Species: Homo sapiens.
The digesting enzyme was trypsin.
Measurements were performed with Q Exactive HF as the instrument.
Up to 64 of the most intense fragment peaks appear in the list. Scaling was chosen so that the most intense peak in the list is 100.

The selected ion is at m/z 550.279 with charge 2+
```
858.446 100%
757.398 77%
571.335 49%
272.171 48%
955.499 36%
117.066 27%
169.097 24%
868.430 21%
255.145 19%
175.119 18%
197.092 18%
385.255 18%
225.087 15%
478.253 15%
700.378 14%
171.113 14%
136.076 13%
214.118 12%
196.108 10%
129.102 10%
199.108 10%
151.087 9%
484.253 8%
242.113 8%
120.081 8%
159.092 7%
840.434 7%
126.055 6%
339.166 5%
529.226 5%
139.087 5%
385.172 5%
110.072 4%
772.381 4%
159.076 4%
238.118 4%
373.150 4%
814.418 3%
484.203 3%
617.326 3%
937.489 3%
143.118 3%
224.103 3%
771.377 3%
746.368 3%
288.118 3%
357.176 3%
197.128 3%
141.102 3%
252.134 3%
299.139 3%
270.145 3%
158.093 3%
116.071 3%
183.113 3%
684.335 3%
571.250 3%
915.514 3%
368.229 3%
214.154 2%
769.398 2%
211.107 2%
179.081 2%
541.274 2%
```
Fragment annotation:
175.119  y1 +R
272.171  y2 +P
385.255  y3 +L
571.335  y4 +W
700.378  y5 +E
757.398  y6 +G
858.446  y7 +T
955.499  y8 +P
478.253  y8 2+
242.113  b2 +[Carbamidomethyl]-SP
529.226  b5 +TGE
158.093  y1-NH3
255.145  y2-NH3
368.229  y3-NH3
840.434  y7-H2O
937.489  y8-H2O
224.103  b2-H2O
117.066  a1
214.118  a2
541.274  p-H2O 2+
159.076  internal TG
171.113  internal PT-CO
199.108  internal PT
288.118  internal TGE
373.150  internal GEW
385.172  internal PTGE
571.250  internal PTGEW
684.335  internal PTGEWL
159.092  W immonium
Leading candidate: [Carbamidomethyl]-SPTGEWLPR
Confidence in the match: 0.90
Mods: carbamidomethylation on the N-terminus
Molecular formula: C49H74N14O15
Backbone bonds with an ion: 8 of 8
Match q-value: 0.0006
From protein: Pulmonary surfactant-associated protein B (SFTPB, P07988)